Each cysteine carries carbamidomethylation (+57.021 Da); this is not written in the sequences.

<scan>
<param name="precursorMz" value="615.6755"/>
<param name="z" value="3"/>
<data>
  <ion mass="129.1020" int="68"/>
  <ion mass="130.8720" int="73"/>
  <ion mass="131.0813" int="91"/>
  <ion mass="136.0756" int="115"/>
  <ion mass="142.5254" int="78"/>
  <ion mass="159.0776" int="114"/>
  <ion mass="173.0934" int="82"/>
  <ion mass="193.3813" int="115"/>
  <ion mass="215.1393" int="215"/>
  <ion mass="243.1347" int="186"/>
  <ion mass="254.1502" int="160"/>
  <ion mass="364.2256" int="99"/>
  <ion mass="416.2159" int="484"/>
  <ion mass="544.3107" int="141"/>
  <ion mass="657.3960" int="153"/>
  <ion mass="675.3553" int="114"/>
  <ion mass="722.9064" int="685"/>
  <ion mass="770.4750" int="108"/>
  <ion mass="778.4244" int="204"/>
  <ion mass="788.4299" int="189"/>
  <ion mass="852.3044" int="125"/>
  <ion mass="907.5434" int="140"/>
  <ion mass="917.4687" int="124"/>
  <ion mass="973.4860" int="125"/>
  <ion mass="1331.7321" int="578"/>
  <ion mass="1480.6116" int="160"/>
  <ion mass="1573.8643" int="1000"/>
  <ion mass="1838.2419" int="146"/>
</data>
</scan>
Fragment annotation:
| m/z | ion |
|---|---|
| 416.2159 | y4 |
| 544.3107 | y5 +K |
| 657.3960 | y6 +L |
| 770.4750 | y7 +I |
| 907.5434 | y8 +H |
| 1331.7321 | y12 |
| 722.9064 | y13^2 +I |
| 1573.8643 | y14 +E |
| 159.0776 | b2 +GT |
| 129.1020 | y1-18 |
| 778.4244 | y14-18^2 |
| 254.1502 | b3-18 |
| 131.0813 | a2 |
| 215.1393 | int. TI |
| 243.1347 | int. IE |
Call: GTIEIIN(-nh3)DVHILKPGDK
Est. probability: 70%
Measured neutral mass: 1844.005 Da

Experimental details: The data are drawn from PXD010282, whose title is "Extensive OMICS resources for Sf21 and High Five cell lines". The study covers Spodoptera frugiperda and Trichoplusia ni. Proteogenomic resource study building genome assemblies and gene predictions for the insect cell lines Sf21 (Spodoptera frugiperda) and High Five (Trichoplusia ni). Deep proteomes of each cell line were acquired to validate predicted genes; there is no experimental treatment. Sample details: strain: High Five; material: cells; extract: tryptic peptides, high pH reversed-phase prefractionated; method: MaxQuant Andromeda peak list, HCD FTMS. Digestion protease: trypsin. Fragments with a clear isotope pattern were recalculated as singly charged ions.